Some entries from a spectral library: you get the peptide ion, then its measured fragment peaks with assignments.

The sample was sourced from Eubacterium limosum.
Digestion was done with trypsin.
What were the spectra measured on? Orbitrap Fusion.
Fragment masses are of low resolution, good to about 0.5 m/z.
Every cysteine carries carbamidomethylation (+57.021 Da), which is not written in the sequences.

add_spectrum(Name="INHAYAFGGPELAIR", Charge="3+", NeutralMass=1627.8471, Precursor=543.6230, mz=[279.2,288.4,335.9,349.9,350.8,359.2,378.5,395.5,403.9,406.7,420.2,423.9,429.0,429.8,430.5,443.8,446.2,452.4,457.5,466.2,472.4,473.3,480.3,508.2,517.3,520.9,523.3,527.5,529.2,530.6,533.9,534.9,536.5,537.3,538.0,558.9,559.5,579.2,610.1,613.7,636.1,640.5,658.4,660.4,670.2,671.4,694.3,698.6,704.6,708.0,749.1,755.5,761.4,763.5,807.6,812.6,813.6,817.5,856.7,857.7,874.4,875.6,931.5,932.5], intensity=[3,3,3,42,4,9,9,4,9,7,8,5,100,25,3,4,5,6,3,6,17,4,4,12,7,3,4,4,4,10,10,9,98,20,3,5,3,6,3,4,6,4,3,3,4,7,4,18,5,14,3,4,3,3,3,6,4,3,12,5,4,4,11,8], ann=["","y2","","y6(2+)","","y3","y7(2+)","","","","","","b8-H2O(2+)","","","","","","","","y4","y4+i","y9(2+)","","","","","","","","","","","","","","","","","","","","","","","","","y6","","","","y7","","","","y8","y8+i","b7","","","b8","","b9","b9+i"])
Confidence in the match: 0.99